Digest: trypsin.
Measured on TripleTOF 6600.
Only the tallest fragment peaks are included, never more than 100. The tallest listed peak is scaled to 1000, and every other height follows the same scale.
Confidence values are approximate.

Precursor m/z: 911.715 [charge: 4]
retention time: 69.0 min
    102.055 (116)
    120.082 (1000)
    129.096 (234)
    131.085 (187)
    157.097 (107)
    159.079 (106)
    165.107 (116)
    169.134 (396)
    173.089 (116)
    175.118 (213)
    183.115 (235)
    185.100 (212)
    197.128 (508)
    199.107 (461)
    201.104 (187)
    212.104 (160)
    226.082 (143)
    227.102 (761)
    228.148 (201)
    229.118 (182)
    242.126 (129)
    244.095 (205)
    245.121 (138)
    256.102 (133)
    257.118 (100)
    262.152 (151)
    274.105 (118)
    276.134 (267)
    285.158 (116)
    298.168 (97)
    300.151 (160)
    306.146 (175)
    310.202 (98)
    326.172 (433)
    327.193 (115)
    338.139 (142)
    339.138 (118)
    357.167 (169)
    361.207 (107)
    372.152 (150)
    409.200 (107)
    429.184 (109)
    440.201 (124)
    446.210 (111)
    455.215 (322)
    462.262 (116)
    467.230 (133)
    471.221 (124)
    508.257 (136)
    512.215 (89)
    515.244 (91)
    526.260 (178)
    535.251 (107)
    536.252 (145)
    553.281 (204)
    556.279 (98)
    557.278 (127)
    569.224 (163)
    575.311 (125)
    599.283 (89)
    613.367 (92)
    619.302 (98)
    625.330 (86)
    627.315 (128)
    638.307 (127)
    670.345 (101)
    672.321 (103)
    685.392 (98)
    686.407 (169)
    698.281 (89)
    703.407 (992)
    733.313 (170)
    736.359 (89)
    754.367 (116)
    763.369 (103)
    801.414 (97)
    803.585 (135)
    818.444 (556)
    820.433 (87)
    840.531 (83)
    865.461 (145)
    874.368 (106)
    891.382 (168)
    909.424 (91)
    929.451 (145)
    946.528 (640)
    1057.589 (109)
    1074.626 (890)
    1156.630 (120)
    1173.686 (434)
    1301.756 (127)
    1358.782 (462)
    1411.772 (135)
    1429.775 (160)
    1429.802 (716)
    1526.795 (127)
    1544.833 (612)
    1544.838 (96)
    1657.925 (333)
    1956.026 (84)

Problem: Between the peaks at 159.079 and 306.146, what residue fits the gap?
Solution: Gap 147.067: phenylalanine (F), residue mass 147.068.

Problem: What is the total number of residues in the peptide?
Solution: Number of residues: 34.

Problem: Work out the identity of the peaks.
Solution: y(1) (175.118) | y(2) (262.152) | y(4) (462.262) | y(6) (703.407) | y(7) (818.444) | y(8) (946.528) | y(9) (1074.626) | y(10) (1173.686) | y(11) (1301.756) | y(12) (1358.782) | y(13) (1429.802) | y(14) (1544.838) | y(15) (1657.925) | y(21)^2+ (1156.630) | b(2) (159.079) | b(3) (306.146) | b(5) (535.251) | y(2)-NH3 (245.121) | y(6)-H2O (685.392) | y(7)-NH3 (801.414) | y(9)-NH3 (1057.589) | b(7)-H2O (733.313) | b(9)-H2O (891.382) | internal-DAG (244.095) | internal-TDG (274.105) | internal-GQV (285.158) | internal-PEV (326.172) | internal-DAGQ (372.152) | internal-EPEV (455.215) | imm E (102.055) | imm F (120.082)

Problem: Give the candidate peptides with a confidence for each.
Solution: SAFQTTDGTPVINEPEVEALDAGQVKKDQLTVSR
Probability: 99%
Also possible: nothing close

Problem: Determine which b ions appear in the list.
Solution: b2, b3 and b5.

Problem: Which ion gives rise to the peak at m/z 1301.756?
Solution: The peak at m/z 1301.756 is the ion y(11), which here means the last 11 residues (QVKKDQLTVSR), charge 1+.